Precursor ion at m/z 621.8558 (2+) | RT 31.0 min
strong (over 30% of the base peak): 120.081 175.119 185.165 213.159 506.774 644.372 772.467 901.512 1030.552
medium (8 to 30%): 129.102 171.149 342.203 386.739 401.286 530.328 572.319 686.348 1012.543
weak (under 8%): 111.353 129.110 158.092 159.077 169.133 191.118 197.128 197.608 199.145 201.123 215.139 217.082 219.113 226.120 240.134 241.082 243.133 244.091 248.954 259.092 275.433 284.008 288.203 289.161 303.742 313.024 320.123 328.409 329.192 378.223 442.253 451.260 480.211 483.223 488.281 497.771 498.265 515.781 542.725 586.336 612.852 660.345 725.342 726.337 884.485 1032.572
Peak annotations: 175.119 [y1 +R], 288.203 [y2 +I], 401.286 [y3 +L], 530.328 [y4 +E], 644.372 [y5 +N], 772.467 [y6 +K], 386.739 [y6(2+)], 901.512 [y7 +E], 451.260 [y7(2+)], 1030.552 [y8 +E], 515.781 [y8(2+)], 572.319 [y9(2+) +I], 213.159 [b2 +VI], 342.203 [b3 +E], 158.092 [y1-NH3], 378.223 [y6-NH3(2+)], 884.485 [y7-NH3], 442.253 [y7-H2O(2+)], 1012.543 [y8-H2O], 506.774 [y8-H2O(2+)], 185.165 [a2], 612.852 [precursor-H2O(2+)], 215.139 [internal IE-CO], 241.082 [internal EE-H2O], 243.133 [internal IE], 244.091 [internal NE], 259.092 [internal EE]
Ranking:
#1 VIEEKNELIR, probability 0.99
PTMs: none; Chemical formula: C54H95N15O18; Monoisotopic mass: 1241.6980 Da; Source protein: A-kinase anchor protein 9 (AKAP9, Q99996); Location: 2316-2325; Organism: Homo sapiens; Measured neutral mass: 1241.697 Da; Order taken from the database: none

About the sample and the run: Material from Homo sapiens was analysed. enzyme=trypsin. MS/MS fragmentation: HCD.